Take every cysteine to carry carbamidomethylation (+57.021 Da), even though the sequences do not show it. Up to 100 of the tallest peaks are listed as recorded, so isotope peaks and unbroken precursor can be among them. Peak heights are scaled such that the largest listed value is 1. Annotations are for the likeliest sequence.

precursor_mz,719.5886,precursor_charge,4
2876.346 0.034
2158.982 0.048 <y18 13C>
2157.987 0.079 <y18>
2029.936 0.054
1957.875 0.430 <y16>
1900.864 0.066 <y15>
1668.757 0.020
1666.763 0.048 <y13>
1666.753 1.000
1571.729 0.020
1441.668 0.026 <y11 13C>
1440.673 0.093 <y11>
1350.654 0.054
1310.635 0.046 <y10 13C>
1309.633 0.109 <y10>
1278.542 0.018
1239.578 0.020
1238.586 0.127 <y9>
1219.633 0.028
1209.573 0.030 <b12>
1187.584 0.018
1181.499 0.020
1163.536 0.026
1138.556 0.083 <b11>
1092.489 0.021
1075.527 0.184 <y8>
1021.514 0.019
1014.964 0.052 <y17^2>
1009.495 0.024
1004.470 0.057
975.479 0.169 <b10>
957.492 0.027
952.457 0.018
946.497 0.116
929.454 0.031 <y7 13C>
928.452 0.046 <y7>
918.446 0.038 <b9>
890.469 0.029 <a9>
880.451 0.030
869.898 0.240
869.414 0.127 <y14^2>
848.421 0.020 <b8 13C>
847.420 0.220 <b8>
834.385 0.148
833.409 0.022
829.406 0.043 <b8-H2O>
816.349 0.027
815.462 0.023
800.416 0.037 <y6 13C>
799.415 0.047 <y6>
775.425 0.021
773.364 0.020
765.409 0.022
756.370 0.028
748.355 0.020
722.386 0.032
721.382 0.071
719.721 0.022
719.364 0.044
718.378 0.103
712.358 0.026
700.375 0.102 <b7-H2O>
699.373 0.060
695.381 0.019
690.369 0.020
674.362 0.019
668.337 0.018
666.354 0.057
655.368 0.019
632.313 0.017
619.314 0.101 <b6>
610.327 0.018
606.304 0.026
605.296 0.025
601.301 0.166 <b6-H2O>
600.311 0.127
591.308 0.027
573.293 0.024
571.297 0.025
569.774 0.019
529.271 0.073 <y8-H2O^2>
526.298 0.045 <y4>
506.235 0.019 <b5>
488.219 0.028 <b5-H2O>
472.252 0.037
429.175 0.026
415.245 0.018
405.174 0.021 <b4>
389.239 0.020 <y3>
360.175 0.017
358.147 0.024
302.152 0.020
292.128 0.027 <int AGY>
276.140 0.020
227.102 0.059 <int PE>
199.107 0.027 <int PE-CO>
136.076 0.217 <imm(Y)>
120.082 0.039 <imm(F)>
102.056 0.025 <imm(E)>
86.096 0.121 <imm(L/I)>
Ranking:
1) AGFETLVEAGYAPEMAYFECLHELK: almost certain, 99%
Mods: only the fixed ones
Formula: C131H191N29O40S2
Share of listed intensity explained: 51%
From protein: Ketol-acid reductoisomerase (NADP(+)) (ilvC, Q3K6T1)
Position in protein: 208-232
Measured neutral mass: 2874.325 Da
Order not shown by the fragments: A1-E4, P13-E14, C20-L21, E23-K25

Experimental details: Organism: Pseudomonas fluorescens. The sample: material: cells; medium: BHI broth; time: 24 h growth; extract: whole-cell lysate, tryptic digest. Proteolysis: trypsin. Data acquired on TripleTOF 6600.